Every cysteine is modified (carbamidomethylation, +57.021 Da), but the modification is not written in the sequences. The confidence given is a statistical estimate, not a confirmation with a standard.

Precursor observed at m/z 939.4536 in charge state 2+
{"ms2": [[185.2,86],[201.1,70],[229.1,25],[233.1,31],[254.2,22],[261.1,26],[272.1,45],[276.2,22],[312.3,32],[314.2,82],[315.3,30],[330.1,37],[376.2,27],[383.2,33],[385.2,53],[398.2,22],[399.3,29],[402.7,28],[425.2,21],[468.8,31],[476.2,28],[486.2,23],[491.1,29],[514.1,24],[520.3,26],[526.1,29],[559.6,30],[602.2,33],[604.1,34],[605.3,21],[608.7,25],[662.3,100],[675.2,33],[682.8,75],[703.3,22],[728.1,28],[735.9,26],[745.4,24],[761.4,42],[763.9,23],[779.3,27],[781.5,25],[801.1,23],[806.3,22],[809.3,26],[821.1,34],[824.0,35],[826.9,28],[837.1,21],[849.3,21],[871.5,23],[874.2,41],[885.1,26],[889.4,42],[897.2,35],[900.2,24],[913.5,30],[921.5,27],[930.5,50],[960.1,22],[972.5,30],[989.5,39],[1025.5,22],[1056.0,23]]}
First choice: ALEAEPYDDIVGETVEK - 0.99
Modified residues: none
Calculated mass: 1876.8942 Da
Precursor mass error: -0.8 ppm
Bond coverage: 10 of 16
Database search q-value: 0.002
Observed mass: 1876.893 Da
Labelled peaks:
b2 185.2
y2 276.2
b3 314.2
b4 385.2
y4 476.2
a5 486.2
b5 514.1
y5 605.3
y6 662.3
y12(2+) 682.8
y7 761.4
b8 889.4
precursor-18(2+) 930.5
y9 989.5

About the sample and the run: Species sampled: Mus musculus. Sample details: material: oncogene-expressing (E1A, HRas G12V) mouse embryonic fibroblasts; genotype: Rnf144b knockdown (shRNA); medium: DMEM with 10% FBS. Digestion: trypsin. The peptide ions were fragmented by HCD; the mass spectrometer was Orbitrap Eclipse. Expect fragment mass errors of up to 0.5 m/z.